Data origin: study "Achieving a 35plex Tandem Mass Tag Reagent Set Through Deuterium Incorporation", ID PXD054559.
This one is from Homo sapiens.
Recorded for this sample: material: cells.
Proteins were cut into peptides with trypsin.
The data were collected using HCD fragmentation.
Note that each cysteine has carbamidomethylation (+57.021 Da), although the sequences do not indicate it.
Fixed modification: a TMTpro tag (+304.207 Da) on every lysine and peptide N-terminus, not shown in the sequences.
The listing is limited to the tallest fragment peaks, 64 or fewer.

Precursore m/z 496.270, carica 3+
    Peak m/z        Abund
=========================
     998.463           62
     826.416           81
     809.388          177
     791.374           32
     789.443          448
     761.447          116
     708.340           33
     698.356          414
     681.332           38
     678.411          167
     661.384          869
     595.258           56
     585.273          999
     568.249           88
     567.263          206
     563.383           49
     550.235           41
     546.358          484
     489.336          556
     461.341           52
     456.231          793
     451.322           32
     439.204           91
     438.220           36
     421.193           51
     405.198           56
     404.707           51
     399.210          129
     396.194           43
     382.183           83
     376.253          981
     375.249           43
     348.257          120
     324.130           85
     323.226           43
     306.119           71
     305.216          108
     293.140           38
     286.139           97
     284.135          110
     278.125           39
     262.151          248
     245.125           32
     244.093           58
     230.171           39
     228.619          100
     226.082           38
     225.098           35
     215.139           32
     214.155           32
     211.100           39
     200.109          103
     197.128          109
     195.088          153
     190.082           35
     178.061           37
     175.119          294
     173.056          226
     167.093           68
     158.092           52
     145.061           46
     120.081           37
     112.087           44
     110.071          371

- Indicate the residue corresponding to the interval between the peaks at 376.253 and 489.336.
  The spacing of 113.083 matches leucine or isoleucine (L/I), whose residue mass is 113.084.

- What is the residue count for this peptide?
  Its length is 11 residues.

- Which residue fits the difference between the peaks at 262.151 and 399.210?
  The residue mass of histidine (H) is 137.059, which matches the gap of 137.059.

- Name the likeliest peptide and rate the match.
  {"ALGDQLEGHSR": 0.99}

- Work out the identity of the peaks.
  175.119 (y1) | 262.151 (y2) | 399.210 (y3) | 200.109 (y3^2+) | 456.231 (y4) | 228.619 (y4^2+) | 585.273 (y5) | 293.140 (y5^2+) | 698.356 (y6) | 826.416 (y7) | 998.463 (y9) | 376.253 (b1) | 489.336 (b2) | 546.358 (b3) | 661.384 (b4) | 789.443 (b5) | 158.092 (y1-17) | 245.125 (y2-17) | 382.183 (y3-17) | 438.220 (y4-18) | 439.204 (y4-17) | 567.263 (y5-18) | 568.249 (y5-17) | 284.135 (y5-18^2+) | 681.332 (y6-17) | 809.388 (y7-17) | 404.707 (y7-18^2+) | 405.198 (y7-17^2+) | 348.257 (a1) | 461.341 (a2) | 761.447 (a5) | 145.061 (GD-28 internal) | 167.093 (GH-28 internal) | 173.056 (GD internal) | 195.088 (GH internal) | 225.098 (HS internal) | 244.093 (DQ internal) | 286.139 (LGD internal) | 306.119 (EGH-18 internal) | 324.130 (EGH internal) | 110.071 (imm(H)) | 112.087 (imm(R-17)) | 305.216 (intact tag)

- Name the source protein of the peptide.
  OTU domain-containing protein 3 (OTUD3, Q5T2D3), residues 80 to 90.

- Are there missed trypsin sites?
  Missed cleavages: none.

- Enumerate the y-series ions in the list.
  y1, y2, y3, y4, y5, y6, y7 and y9.

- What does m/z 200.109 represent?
  m/z 200.109 is y3^2+: the last 3 residues (HSR), charge 2+.